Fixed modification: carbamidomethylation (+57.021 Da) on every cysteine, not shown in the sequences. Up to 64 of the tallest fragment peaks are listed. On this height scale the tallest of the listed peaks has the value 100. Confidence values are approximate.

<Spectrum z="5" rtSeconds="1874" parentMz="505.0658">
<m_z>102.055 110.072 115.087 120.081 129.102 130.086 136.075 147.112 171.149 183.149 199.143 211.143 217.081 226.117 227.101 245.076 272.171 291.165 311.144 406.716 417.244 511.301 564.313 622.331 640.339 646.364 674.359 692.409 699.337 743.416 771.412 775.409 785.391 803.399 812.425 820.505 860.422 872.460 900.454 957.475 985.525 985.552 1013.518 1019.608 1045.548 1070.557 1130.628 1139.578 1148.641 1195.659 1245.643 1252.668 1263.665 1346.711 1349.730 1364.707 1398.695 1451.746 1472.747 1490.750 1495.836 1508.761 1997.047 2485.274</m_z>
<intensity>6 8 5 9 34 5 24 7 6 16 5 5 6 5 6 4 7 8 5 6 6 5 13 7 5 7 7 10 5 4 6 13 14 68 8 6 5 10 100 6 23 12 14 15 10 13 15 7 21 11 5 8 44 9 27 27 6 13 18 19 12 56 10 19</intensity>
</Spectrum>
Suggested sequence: RKPEYEPIGSTDEAQKKFGNVK (firm)
PTMs: none | Molecular formula: C111H177N31O36 | Theoretical neutral mass: 2520.2973 Da | Mass error: -1.8 ppm | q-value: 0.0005 | Protein: ADP-ribosylation factor GTPase-activating protein 3 (Arfgap3, Q9D8S3) | Residues: 411-432 | Measured neutral mass: 2520.293 Da
Fragment matches:
ion	m/z
y1	147.112
y4	417.244
y5	564.313
y6	692.409
y7	820.505
y9	1019.608
y10	1148.641
y11	1263.665
y12	1364.707
y13	1451.746
y14	1508.761
b4	511.301
b5	674.359
b6	803.399
b7	900.454
b9	1070.557
y1-H2O	129.102
y1-NH3	130.086
y10-H2O	1130.628
y11-H2O	1245.643
y12-H2O	1346.711
y14-H2O	1490.750
b6-H2O	785.391
b10-H2O	1139.578
a5	646.364
a6	775.409
a7	872.460
PI-CO internal	183.149
PI internal	211.143
TD internal	217.081
PE internal	227.101
DE internal	245.076
Imm-E	102.055
Imm-F	120.081
Imm-Y	136.075

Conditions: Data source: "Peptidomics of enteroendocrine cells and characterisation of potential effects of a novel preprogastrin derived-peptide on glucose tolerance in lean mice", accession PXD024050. The sample was taken from Mus musculus. Peptidomics of mouse enteroendocrine cells (FACS-purified NeuroD1/YFP-positive cells), gastrointestinal tissue and primary intestinal culture supernatants to identify novel gut-derived peptides. Designs include regional comparison along the gut, basal versus forskolin/IBMX/glucose-stimulated secretion, and lean versus high fat diet-fed mice. Selected candidate peptides were then tested in vivo for effects on glucose tolerance. A protease was not used on the sample before the peptides were measured. Measured on Q Exactive.